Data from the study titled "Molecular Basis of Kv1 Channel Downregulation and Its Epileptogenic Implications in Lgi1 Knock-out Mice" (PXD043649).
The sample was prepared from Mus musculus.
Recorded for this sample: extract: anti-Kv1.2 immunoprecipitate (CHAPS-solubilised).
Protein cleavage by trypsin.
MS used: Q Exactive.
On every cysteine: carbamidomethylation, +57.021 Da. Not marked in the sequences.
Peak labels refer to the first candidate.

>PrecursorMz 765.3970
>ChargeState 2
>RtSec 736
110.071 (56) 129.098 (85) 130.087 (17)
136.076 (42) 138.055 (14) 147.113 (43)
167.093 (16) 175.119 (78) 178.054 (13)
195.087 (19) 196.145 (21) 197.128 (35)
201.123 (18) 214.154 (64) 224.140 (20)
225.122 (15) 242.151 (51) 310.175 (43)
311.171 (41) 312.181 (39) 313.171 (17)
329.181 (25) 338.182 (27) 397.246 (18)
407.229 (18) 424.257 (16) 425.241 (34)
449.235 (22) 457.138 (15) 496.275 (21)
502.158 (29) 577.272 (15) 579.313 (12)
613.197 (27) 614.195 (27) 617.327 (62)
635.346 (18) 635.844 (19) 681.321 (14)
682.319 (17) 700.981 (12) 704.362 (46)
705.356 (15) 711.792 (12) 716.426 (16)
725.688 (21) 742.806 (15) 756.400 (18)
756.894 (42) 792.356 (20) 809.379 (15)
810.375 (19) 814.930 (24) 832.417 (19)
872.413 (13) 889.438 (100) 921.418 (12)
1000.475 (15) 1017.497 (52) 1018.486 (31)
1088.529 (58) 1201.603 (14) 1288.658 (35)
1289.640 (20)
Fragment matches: imm. H = 110.071, y1 = 175.119, int(LS) = 201.123, a2 = 214.154, b2-H2O = 224.140, b2-NH3 = 225.122, b2 = 242.151, b3-H2O = 311.171, y2 = 312.181, b3 = 329.181, b4-H2O = 424.257, b4-NH3 = 425.241, y3 = 449.235, b5-NH3 = 496.275, y5 = 617.327, y6 = 704.362, p-H2O(2+) = 756.400, p-NH3(2+) = 756.894, y7 = 832.417, y8-NH3 = 872.413, y8 = 889.438, y9-NH3 = 1000.475, y9 = 1017.497, y10 = 1088.529, y11 = 1201.603, y12 = 1288.658
Likeliest peptide: QLSLAQGQSPAHHR - 99%
Modifications: none
Chemical formula: C64H104N24O20
Theoretical neutral mass: 1528.7859 Da
Bonds covered: 11 of 13
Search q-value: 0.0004
Measured neutral mass: 1528.779 Da
Order not fixed by the main ion series: Q1-L2, P10-A11